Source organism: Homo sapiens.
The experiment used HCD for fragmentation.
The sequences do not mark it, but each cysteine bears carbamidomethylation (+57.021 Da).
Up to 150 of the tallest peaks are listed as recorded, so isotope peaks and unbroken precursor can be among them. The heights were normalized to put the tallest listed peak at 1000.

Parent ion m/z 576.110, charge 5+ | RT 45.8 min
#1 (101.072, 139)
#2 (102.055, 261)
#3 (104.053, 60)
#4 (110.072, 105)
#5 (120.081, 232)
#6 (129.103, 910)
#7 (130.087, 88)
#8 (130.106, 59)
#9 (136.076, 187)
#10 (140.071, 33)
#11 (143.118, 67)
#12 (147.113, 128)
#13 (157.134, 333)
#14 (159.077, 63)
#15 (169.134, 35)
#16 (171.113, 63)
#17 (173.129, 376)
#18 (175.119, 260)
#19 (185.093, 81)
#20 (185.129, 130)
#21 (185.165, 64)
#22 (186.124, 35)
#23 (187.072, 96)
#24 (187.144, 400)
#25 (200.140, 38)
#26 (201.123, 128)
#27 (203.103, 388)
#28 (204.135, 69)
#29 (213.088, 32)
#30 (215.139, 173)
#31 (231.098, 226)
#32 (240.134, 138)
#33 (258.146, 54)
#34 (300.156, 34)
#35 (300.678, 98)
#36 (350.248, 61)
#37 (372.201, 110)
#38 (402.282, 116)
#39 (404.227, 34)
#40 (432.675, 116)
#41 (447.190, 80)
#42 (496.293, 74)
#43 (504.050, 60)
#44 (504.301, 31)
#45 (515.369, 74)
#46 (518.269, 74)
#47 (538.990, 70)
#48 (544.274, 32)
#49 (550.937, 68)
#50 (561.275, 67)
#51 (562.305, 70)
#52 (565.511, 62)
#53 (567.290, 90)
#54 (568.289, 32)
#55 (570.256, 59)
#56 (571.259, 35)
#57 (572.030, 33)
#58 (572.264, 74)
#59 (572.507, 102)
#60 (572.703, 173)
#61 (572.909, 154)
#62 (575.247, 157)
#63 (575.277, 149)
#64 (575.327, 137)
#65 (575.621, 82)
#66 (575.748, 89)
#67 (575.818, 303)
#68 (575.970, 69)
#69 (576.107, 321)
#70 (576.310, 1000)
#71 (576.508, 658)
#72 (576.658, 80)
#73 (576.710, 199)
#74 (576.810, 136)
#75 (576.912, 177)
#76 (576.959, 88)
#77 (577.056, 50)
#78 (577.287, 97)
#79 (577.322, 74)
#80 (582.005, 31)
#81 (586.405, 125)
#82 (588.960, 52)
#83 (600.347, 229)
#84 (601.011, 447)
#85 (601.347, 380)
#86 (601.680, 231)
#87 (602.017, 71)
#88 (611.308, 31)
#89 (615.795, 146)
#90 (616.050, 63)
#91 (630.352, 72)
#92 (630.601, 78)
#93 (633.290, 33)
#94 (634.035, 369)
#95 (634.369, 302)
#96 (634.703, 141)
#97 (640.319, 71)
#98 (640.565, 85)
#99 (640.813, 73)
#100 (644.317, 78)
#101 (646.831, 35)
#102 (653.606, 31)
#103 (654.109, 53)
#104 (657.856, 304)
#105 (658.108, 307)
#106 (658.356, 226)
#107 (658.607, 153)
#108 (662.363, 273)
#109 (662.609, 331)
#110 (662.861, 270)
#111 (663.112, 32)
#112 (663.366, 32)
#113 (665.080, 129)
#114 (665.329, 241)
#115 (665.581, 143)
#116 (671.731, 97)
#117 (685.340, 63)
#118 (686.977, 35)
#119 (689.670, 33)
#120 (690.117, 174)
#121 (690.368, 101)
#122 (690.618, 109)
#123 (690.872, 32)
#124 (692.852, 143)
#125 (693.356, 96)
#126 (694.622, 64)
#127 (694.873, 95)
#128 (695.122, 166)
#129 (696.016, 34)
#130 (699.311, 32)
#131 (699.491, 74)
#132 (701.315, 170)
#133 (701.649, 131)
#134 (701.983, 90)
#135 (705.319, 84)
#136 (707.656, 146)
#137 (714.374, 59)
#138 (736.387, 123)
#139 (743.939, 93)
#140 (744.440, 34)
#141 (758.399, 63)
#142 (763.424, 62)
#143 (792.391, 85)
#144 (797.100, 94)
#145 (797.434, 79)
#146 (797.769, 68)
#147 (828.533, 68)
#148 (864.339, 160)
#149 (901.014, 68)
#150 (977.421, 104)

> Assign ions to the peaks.
102.055 [imm. E] | 175.119 [y1] | 203.103 [a2] | 213.088 [b2-H2O] | 231.098 [b2] | 350.248 [y6^2] | 402.282 [y3] | 432.675 [b7^2] | 496.293 [y13^3] | 515.369 [y4] | 538.990 [y14^3] | 572.507 [precursor-H2O^5] | 572.703 [precursor-NH3^5] | 572.909 [precursor-NH3^5 iso1] | 576.107 [precursor^5] | 576.310 [precursor^5 iso1] | 576.508 [precursor^5 iso2] | 576.710 [precursor^5 iso3] | 582.005 [y15^3] | 586.405 [y5] | 601.011 [y16^3] | 601.347 [y16^3 iso1] | 601.680 [y16^3 iso2] | 602.017 [y16^3 iso3] | 634.035 [y17^3] | 634.369 [y17^3 iso1] | 634.703 [y17^3 iso2] | 671.731 [y18^3] | 699.491 [y6] | 743.939 [y13^2] | 744.440 [y13^2 iso1] | 797.100 [y21^3] | 797.434 [y21^3 iso1] | 797.769 [y21^3 iso2] | 828.533 [y7] | 864.339 [b7] | 901.014 [y16^2] | 977.421 [b8]

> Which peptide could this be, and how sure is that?
TEEKTCDLVGEKGKESEKELALVKR
Confidence: strong, 90%
Alternative assignments: -

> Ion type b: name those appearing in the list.
b2, b7 and b8.

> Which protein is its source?
Cation-dependent mannose-6-phosphate receptor (M6PR, P20645), residues 27 to 51.

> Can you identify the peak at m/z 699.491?
The m/z 699.491 peak is y6, meaning the last 6 residues (LALVKR), charge 1+.